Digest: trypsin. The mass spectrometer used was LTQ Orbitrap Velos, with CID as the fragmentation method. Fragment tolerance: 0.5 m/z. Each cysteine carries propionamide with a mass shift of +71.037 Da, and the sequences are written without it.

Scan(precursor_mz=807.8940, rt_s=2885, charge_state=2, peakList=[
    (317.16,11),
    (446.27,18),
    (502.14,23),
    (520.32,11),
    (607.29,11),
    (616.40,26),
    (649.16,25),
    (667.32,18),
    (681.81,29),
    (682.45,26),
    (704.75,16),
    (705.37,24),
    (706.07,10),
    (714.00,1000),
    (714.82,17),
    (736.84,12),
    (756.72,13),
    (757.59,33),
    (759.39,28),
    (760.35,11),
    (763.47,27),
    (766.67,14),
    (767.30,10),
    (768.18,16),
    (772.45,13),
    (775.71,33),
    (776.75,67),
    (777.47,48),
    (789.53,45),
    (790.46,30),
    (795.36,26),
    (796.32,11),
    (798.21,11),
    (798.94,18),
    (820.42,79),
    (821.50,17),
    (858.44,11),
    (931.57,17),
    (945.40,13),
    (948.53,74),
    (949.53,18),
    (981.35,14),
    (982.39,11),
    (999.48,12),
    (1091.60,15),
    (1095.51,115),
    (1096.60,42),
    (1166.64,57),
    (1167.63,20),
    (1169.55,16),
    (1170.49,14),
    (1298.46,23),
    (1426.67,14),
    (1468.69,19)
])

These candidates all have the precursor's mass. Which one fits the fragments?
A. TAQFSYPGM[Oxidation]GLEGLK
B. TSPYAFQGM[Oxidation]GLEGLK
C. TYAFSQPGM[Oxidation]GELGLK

Final answer: B, TSPYAFQGM[Oxidation]GLEGLK. Matching the b and y ions to the spectrum gives 12 for A, 18 for B and 9 for C.

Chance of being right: 0.99
Ions assigned: 446.27: y(4), 502.14: b(5)-H2O, 616.40: y(6), 649.16: b(6)-H2O, 714.00: y(13)^2, 757.59: y(14)^2, 763.47: y(7), 777.47: b(7)-H2O, 795.36: b(7), 796.32: b(7) 13C, 820.42: y(8), 821.50: y(8) 13C, 948.53: y(9), 949.53: y(9) 13C, 999.48: b(9), 1095.51: y(10), 1096.60: y(10) 13C, 1166.64: y(11), 1167.63: y(11) 13C, 1169.55: b(11), 1170.49: b(11) 13C, 1298.46: b(12), 1468.69: b(14)